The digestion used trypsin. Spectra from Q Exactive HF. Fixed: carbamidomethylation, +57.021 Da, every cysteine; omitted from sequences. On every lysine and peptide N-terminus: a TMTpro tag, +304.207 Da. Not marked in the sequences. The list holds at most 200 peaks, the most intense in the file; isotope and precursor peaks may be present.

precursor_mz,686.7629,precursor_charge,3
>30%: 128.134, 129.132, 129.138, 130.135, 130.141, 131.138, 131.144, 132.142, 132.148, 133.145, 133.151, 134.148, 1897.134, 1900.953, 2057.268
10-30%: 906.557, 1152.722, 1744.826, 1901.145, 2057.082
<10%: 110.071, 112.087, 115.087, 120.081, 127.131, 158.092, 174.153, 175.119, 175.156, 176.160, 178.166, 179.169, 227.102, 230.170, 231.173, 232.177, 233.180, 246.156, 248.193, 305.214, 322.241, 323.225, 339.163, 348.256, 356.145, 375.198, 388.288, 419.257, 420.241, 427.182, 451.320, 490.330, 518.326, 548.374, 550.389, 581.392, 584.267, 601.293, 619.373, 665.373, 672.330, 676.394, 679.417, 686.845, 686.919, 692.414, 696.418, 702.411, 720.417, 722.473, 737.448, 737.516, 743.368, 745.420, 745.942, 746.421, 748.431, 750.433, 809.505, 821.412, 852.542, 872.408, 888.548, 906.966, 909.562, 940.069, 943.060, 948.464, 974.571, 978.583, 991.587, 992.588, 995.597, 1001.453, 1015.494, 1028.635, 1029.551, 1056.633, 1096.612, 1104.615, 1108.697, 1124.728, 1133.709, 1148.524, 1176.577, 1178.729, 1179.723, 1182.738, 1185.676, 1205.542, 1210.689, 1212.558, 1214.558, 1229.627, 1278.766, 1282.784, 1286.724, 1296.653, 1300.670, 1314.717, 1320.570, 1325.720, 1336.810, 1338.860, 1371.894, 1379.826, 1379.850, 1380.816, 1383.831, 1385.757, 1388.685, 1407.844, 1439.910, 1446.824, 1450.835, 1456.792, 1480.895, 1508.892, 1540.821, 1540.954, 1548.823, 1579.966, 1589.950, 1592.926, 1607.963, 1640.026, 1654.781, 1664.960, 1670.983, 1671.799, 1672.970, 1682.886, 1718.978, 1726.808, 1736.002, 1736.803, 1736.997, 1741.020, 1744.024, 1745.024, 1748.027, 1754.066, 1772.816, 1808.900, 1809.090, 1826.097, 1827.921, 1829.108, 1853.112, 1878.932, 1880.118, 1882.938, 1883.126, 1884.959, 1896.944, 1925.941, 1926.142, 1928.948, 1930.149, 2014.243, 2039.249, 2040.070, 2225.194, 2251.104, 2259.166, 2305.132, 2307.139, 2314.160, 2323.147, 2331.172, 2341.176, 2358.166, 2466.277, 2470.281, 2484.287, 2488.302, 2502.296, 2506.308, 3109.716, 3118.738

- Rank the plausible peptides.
  NVTTKPSATVK
Estimated probability: 0.99

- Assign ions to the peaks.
  451.320 [y1 +K], 550.389 [y2 +V], 722.473 [y4 +AT], 809.505 [y5 +S], 906.557 [y6 +P], 1338.860 [y7 +K], 1439.910 [y8 +T], 1540.954 [y9 +T], 1640.026 [y10 +V], 419.257 [b1 +N], 518.326 [b2 +V], 619.373 [b3 +T], 720.417 [b4 +T], 1152.722 [b5 +K], 1336.810 [b7 +PS], 1407.844 [b8 +A], 1508.892 [b9 +T], 1607.963 [b10 +V], 888.548 [y6-H2O], 702.411 [b4-H2O], 745.942 [b9-H2O^2+], 1589.950 [b10-H2O], 490.330 [a2], 1124.728 [a5], 1379.850 [a8], 1480.895 [a9], 1579.966 [a10], 305.214 [cleaved tag], 127.131 [reporter ion], 128.134 [reporter ion], 129.132 [reporter ion], 129.138 [reporter ion], 130.135 [reporter ion], 130.141 [reporter ion], 131.138 [reporter ion], 131.144 [reporter ion], 132.142 [reporter ion], 132.148 [reporter ion], 133.145 [reporter ion], 133.151 [reporter ion], 134.148 [reporter ion]
Further peaks fit a co-eluting peptide: KDGFEEAAPEEAR (3+), giving 175.119 [y1], 246.156 [y2], 375.198 [y3], 601.293 [y5], 672.330 [y6], 743.368 [y7], 852.542 [b2], 872.408 [y8], 909.562 [b3], 1001.453 [y9], 1056.633 [b4], 1148.524 [y10], 1185.676 [b5], 1205.542 [y11], 1314.717 [b6], 1320.570 [y12], 1385.757 [b7], 1456.792 [b8], 1682.886 [b10]